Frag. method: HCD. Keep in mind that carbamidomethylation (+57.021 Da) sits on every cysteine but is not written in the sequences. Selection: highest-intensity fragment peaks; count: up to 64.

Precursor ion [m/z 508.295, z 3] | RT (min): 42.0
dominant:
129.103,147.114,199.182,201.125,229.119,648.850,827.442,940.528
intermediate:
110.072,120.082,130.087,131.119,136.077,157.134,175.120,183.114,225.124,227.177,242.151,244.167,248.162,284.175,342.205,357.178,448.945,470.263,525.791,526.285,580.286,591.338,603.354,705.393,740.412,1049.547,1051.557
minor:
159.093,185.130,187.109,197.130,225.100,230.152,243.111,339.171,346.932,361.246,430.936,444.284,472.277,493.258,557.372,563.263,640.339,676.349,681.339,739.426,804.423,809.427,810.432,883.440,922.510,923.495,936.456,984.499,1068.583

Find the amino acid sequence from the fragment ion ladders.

Precursor: m/z 508.295; charge: 3+; neutral mass: 1521.863 Da.

With water plus a proton (19.018) as the starting point, the y ladder from the C-terminus reads:
y1 147.114: +128.096 = K
y2 248.162: +101.048 = T
y3 361.246: +113.084 = L/I
y5 603.354: +242.108 = possibly E + L/I, or N + Q
y6 740.412: +137.058 = H
y7 827.442: +87.030 = S
y8 940.528: +113.086 = L/I
y9 1068.583: +128.055 = Q
Intact peptide (MH+) less the final y ion: 454.29 = an unresolved gap

b series from the N-terminal end, starting value H+ (1.007):
b2 227.177: +226.170 = a gap consistent with L/I + L/I
b3 342.205: +115.028 = D

b 342.205 plus y 1068.583 differs from the neutral mass plus two protons by 113.09 = L/I

Reading, N- to C-terminus: [gap 226.170]DLQLSH[gap 242.108]LTK (unresolved stretches are given as masses). Any L could be I.

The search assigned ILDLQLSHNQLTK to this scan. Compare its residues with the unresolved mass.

226.170 Da is IL, whose residues add up to 226.168.
242.108 Da is NQ, whose residues add up to 242.102.
Total: 1521.851 Da calculated, 1521.863 Da from the precursor.

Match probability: 99%
Fragment assignments:
  199.182 a2
  201.125 LS internal
  827.442 y7
  940.528 y8
  229.119 LD internal
  129.103 y1-H2O
  648.850 y11++
  147.114 y1
  242.151 LQ internal
  603.354 y5
  248.162 y2
  740.412 y6
  357.178 DLQ internal
  130.087 y1-NH3
  526.285 y9-NH3++
  110.072 Imm-H
  227.177 b2
  342.205 b3
  705.393 y12++
  470.263 LDLQ internal
  525.791 y9-H2O++
  591.338 y10++
  1051.557 y9-NH3
  183.114 LS-H2O internal
  922.510 y8-H2O
  361.246 y3
  640.339 y11-NH3++
  1068.583 y9
  225.100 SH internal
  472.277 y4-NH3
  923.495 y8-NH3
  493.258 HNQL internal
  243.111 NQ internal
  809.427 y7-H2O
  230.152 y2-H2O